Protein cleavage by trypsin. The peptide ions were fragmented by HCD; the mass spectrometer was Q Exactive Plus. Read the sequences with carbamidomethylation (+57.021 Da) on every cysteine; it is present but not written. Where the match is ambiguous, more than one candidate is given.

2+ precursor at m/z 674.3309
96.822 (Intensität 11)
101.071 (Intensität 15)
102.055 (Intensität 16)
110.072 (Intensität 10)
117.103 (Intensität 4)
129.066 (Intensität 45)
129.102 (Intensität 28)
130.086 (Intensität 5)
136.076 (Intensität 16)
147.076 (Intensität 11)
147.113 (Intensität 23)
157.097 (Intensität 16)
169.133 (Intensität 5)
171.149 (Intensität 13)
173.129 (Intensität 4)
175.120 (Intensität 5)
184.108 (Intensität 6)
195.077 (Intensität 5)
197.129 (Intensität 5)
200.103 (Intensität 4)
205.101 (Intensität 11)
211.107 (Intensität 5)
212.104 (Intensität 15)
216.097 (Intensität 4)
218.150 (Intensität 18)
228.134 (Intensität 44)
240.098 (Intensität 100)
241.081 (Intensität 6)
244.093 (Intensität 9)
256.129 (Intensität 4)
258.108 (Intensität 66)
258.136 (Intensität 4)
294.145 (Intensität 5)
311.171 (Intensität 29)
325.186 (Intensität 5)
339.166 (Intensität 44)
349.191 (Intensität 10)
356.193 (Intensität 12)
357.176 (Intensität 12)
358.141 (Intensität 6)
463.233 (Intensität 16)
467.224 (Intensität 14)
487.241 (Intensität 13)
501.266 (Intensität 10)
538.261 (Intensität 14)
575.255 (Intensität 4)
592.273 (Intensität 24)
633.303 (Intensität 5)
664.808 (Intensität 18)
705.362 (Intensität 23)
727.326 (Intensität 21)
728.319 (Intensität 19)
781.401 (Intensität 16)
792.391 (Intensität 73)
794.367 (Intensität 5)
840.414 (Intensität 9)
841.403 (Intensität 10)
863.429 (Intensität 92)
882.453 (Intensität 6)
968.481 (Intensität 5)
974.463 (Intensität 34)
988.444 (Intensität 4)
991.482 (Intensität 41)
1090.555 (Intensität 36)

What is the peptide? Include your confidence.
EQVQASLENMAK [very high]

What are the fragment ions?
ion	m/z
immonium Q	101.071
a1	102.055
y1-H2O	129.102
y1-NH3	130.086
y1	147.113
int QA	200.103
int EN-CO	216.097
y2	218.150
int QV	228.134
b2-H2O	240.098
b2-NH3	241.081
int EN	244.093
b2	258.108
b3-H2O	339.166
y3	349.191
int QVQ	356.193
b3	357.176
y4	463.233
b4-H2O	467.224
y9-H2O++	487.241
b5-H2O	538.261
y5	592.273
y6	705.362
y7	792.391
y8	863.429
y9-NH3	974.463
y9	991.482
y10	1090.555

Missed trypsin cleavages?
The peptide contains none.

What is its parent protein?
Malate synthase G (glcB, P37330), residues 654 to 665.

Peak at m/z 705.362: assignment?
m/z 705.362 is assigned as y6, that is, the last 6 residues (LENMAK), charge 1+.

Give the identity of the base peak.
At m/z 240.098 the ion is b2-H2O, which denotes the first 2 residues (EQ), charge 1+ after loss of water.